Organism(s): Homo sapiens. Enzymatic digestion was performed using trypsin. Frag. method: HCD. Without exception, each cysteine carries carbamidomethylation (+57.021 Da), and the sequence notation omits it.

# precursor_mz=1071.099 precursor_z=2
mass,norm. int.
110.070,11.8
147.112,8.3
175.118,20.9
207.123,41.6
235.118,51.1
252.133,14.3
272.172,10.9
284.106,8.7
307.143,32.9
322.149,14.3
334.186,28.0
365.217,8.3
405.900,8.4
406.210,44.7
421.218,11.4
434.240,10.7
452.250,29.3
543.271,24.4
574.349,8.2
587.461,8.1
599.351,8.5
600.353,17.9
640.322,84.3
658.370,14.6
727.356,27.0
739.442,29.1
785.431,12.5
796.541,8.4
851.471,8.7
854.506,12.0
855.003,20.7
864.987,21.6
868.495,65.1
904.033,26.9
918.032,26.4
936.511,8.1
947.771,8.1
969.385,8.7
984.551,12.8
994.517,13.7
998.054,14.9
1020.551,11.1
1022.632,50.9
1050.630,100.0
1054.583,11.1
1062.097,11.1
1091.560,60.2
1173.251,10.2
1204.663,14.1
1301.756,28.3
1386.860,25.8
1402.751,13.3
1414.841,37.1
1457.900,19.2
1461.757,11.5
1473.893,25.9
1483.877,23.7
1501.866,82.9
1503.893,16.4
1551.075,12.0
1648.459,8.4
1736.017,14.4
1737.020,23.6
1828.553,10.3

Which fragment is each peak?
| m/z | ion |
|---|---|
| 147.112 | y1 +K |
| 307.143 | y2 +C |
| 406.210 | y3 +V |
| 543.271 | y4 +H |
| 640.322 | y5 +P |
| 727.356 | y6 +S |
| 994.517 | y9 +PGI |
| 1091.560 | y10 +P |
| 1204.663 | y11 +I |
| 1402.751 | y13 +PT |
| 864.987 | y16++ +GLR |
| 739.442 | b7 |
| 1050.630 | b10 +PTI |
| 574.349 | b11++ +P |
| 1301.756 | b13 +PG |
| 1414.841 | b14 +I |
| 1501.866 | b15 +S |
| 1736.017 | b17 +PH |
| 868.495 | b17++ |
| 918.032 | b18++ +V |
| 998.054 | b19++ +C |
| 452.250 | b5-H2O |
| 1483.877 | b15-H2O |
| 1022.632 | a10 |
| 1062.097 | parent-H2O++ |
| 207.123 | internal PH-CO |
| 235.118 | internal PH |
| 252.133 | internal PPG |
| 322.149 | internal SPH |
| 334.186 | internal PHV |
| 365.217 | internal IPPG |
| 421.218 | internal SPHV |
| 110.070 | imm H |
| 1737.020 | b17 iso1 |

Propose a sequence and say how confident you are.
#1 VALEGLRPTIPPGISPHVCK (prob. 99%)

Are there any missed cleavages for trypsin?
None were missed.

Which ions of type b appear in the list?
b7, b10, b11, b13, b14, b15, b17, b18 and b19.

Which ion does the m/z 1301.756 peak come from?
Assignment for m/z 1301.756: b13, i.e. the first 13 residues (VALEGLRPTIPPG), charge 1+.